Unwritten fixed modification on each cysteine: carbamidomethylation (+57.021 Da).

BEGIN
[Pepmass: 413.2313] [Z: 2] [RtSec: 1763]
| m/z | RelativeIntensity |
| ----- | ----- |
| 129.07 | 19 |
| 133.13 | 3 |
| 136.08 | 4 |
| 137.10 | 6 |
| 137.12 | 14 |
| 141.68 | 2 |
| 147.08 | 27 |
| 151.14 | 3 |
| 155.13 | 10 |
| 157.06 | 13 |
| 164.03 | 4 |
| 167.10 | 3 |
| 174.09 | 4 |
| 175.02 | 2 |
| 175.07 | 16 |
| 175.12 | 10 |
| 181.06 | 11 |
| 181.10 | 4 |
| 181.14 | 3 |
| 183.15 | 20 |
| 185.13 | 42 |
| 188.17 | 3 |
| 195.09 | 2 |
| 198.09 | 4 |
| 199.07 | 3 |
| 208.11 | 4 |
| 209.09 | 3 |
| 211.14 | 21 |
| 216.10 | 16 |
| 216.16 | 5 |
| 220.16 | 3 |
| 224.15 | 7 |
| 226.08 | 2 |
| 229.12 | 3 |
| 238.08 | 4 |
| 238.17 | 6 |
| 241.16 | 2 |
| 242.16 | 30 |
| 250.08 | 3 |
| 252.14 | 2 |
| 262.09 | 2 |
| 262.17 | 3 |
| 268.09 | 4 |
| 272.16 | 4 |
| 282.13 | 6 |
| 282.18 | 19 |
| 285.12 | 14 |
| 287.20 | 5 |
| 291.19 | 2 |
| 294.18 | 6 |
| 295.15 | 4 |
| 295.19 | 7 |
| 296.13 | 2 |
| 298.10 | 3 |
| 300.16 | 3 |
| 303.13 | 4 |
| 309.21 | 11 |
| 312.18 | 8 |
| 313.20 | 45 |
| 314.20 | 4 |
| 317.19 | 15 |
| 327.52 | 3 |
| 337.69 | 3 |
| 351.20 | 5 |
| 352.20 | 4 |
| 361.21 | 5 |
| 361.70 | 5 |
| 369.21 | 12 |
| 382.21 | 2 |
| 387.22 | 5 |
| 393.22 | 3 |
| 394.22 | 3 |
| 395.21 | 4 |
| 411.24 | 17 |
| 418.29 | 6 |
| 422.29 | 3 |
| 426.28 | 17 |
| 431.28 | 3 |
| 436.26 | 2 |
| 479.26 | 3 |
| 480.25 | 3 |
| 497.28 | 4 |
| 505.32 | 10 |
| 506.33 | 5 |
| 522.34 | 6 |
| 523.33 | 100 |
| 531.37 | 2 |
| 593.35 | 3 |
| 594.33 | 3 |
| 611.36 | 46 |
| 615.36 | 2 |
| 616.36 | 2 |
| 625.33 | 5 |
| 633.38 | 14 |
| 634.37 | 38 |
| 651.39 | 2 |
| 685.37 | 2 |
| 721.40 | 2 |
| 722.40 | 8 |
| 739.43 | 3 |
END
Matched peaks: 523.33 is y5 | 313.20 is y3 | 185.13 is LA internal | 634.37 is y6-NH3 | 242.16 is y2 | 147.08 is a2 | 211.14 is PL internal | 183.15 is PL-CO internal | 282.18 is PLA internal | 426.28 is y4 | 216.10 is SQ internal | 175.07 is b2 | 317.19 is y6-H2O++ | 137.12 is y1-H2O | 633.38 is y6-H2O | 285.12 is b3-H2O | 157.06 is b2-H2O | 369.21 is PLAS internal | 155.13 is y1 | 505.32 is y5-H2O | 295.19 is y3-H2O | 224.15 is y2-H2O | 361.21 is y7-NH3++ | 198.09 is SQ-H2O internal | 303.13 is b3 | 272.16 is LAS internal | 262.17 is y5++ | 651.39 is y6 | 721.40 is y7-NH3
First choice: SSQPLASK[Label:13C(6)15N(2)] (confidence 99%)
Modifications: a heavy SILAC label on K8; Formula: C28[13C]6H60N8[15N]2O13; Theoretical neutral mass: 824.4483 Da; Matched intensity: 60%; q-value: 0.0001

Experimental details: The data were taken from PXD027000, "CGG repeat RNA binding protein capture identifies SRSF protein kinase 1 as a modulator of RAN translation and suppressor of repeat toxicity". The sample was taken from Homo sapiens. Recorded for this sample: strain: HEK293T; material: cells; extract: FLAG pull-down of PP7-tagged RNA. Protein cleavage by trypsin. Spectra from Orbitrap Fusion, fragmentation method HCD.